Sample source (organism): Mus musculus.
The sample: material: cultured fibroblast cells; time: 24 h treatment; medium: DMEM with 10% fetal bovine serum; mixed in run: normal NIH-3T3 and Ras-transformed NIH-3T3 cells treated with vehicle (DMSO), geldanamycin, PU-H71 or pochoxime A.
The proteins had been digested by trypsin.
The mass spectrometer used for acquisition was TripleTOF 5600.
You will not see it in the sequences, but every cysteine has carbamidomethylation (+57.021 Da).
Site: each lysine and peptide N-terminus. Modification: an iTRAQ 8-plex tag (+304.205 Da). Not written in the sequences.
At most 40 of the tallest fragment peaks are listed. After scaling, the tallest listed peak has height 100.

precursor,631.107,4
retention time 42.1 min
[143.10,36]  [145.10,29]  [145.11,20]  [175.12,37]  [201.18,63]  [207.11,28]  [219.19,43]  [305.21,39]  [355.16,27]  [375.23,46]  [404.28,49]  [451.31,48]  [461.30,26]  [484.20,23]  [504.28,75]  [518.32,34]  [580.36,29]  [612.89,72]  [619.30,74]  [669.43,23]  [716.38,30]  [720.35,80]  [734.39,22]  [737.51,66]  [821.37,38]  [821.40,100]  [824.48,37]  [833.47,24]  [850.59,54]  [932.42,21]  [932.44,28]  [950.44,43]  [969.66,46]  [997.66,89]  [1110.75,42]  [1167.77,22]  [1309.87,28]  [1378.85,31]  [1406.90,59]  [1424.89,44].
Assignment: KLFIGGLSFETTDESLR, probability 99%
Formula: C100[13C]14H185N27[15N]2O34 | Cleavages seen: 15 of 16 | Protein match: Heterogeneous nuclear ribonucleoprotein A1 (Hnrnpa1, P49312) | Position in protein: 15-31 | Measured neutral mass: 2520.399 Da | Order taken from the database: S15-L16
Annotated peaks: 175.12 y1 | 375.23 y3 | 504.28 y4 | 619.30 y5 | 720.35 y6 | 821.40 y7 | 950.44 y8 | 737.51 b1 | 850.59 b2 | 997.66 b3 | 1110.75 b4 | 1167.77 b5 | 612.89 b6^2 | 669.43 b7^2 | 1424.89 b8 | 932.44 y8-18 | 1406.90 b8-18 | 969.66 a3 | 305.21 cleaved tag